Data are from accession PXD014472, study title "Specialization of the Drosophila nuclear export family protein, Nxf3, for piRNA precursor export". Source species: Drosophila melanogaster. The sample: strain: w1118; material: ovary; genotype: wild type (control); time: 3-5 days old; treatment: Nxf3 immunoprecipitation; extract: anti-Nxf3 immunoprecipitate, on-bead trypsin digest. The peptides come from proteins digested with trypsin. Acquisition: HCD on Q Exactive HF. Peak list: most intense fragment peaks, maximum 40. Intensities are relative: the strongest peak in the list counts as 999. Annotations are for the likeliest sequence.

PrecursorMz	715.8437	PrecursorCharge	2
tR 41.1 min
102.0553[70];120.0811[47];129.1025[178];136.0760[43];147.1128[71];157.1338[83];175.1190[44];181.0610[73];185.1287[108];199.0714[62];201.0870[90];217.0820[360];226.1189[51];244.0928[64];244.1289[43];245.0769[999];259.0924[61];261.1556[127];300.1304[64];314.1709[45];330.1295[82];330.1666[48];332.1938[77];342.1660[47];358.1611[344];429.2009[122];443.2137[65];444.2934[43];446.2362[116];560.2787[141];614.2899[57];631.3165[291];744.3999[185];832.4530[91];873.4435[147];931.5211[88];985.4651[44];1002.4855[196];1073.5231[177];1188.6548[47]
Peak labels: {"245.08": "b2", "217.08": "a2", "358.16": "b3", "631.32": "y6", "1002.49": "y9", "744.40": "y7", "129.10": "y1-H2O", "1073.52": "y10", "873.44": "y8", "560.28": "y5", "261.16": "y2", "429.20": "b4", "446.24": "y4", "185.13": "internal-LA", "201.09": "internal-AE", "157.13": "internal-LA-CO", "330.13": "internal-AEE", "332.19": "y3", "147.11": "y1", "102.06": "imm(E)", "443.21": "internal-ELAE", "300.13": "internal-ANN", "259.09": "internal-EE", "614.29": "y6-NH3", "330.17": "a3", "314.17": "internal-ELA", "244.13": "y2-NH3"}
Suggested sequence: DELAEEIANNANK (high, 99%)
Mods: none; Formula: C58H95N17O25; Calculated monoisotopic mass: 1429.6685 Da; Precursor mass error: +3.0 ppm; Cleavages seen: 11 of 12; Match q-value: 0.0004; Order taken from the database: D1-E2